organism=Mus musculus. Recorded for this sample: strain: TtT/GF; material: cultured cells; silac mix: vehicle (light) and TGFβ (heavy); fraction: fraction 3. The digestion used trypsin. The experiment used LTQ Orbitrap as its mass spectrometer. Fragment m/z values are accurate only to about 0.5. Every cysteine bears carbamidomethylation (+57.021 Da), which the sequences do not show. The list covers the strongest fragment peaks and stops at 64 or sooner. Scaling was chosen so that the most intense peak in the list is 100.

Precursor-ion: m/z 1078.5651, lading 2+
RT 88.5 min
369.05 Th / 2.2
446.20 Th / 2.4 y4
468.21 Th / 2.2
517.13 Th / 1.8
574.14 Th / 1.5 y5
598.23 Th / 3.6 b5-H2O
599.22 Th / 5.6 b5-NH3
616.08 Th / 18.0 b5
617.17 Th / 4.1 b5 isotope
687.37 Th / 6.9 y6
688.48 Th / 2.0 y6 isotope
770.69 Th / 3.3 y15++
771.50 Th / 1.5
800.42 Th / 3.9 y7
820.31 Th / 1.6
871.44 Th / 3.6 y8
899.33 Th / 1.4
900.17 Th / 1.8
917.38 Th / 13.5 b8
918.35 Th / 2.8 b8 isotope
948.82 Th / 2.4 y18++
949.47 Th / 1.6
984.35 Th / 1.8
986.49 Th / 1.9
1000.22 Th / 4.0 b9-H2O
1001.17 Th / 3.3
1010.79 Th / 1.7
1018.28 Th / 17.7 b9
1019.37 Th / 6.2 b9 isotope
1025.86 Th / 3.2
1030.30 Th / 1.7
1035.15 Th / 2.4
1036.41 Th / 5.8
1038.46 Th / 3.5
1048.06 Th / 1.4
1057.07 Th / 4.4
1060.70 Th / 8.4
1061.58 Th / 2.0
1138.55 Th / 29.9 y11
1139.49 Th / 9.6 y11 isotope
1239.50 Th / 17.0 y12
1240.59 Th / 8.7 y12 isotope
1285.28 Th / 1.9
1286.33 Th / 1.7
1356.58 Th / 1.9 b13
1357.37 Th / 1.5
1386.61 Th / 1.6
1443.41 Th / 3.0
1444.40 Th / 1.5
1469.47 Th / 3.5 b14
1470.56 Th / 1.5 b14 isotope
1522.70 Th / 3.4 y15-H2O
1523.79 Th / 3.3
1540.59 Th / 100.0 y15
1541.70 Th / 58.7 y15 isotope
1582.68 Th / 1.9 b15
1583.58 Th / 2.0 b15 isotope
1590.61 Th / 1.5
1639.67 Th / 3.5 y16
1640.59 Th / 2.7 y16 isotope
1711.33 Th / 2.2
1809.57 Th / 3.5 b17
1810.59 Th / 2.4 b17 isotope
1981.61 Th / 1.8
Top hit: MQEQVPGFTPGLAILQVGDR [almost certain, 99%]
Mods: none; Formula: C95H154N26O29S; Calculated monoisotopic mass: 2155.1096 Da; Error: +2.8 ppm; Explained intensity: 82%; Bond coverage: 11 of 19; Measured neutral mass: 2155.116 Da